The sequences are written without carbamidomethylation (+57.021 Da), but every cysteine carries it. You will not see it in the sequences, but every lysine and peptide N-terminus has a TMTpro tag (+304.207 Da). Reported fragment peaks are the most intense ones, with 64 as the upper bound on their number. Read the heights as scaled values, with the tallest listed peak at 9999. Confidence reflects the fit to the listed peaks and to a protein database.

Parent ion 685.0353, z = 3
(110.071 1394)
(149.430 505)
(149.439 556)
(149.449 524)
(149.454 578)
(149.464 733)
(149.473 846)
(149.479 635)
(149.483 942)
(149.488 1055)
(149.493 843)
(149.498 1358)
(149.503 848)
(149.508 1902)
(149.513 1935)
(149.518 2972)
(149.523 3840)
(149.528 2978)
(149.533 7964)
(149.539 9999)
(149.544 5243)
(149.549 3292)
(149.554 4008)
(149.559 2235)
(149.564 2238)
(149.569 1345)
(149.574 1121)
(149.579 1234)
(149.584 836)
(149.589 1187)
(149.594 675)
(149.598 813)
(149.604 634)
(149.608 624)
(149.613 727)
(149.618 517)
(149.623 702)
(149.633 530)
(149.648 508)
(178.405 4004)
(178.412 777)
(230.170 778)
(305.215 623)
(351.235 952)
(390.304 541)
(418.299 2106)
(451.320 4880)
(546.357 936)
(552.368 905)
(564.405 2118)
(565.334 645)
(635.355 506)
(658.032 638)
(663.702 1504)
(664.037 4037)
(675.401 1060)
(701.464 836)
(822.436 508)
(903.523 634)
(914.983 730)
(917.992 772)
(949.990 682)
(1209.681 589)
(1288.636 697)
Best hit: IQEM(ox)QEASDHLK, 0.99
PTMs: oxidation on M4 | Formula: C75[13C]14H147N19[15N]4O29S | Calculated monoisotopic mass: 2052.0807 Da | Error: +1.6 ppm | Explained intensity: 18% | Protein: Unconventional myosin-Vc (MYO5C, Q9NQX4) | Protein's organism: Homo sapiens | Measured neutral mass: 2052.084 Da
What each peak is:
- 110.071: imm(H)
- 305.215: intact tag
- 351.235: y3^2
- 390.304: a1
- 418.299: b1
- 451.320: y1
- 546.357: b2
- 564.405: y2
- 663.702: p-CH4SO^3
- 675.401: b3
- 701.464: y3
- 822.436: b4
- 903.523: y5
- 1288.636: b9-CH4SO

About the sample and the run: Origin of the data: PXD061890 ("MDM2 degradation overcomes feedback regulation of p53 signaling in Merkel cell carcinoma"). The sample was sourced from Homo sapiens. Protease used: trypsin. Fragment spectra were generated by HCD and measured on Orbitrap Fusion Lumos.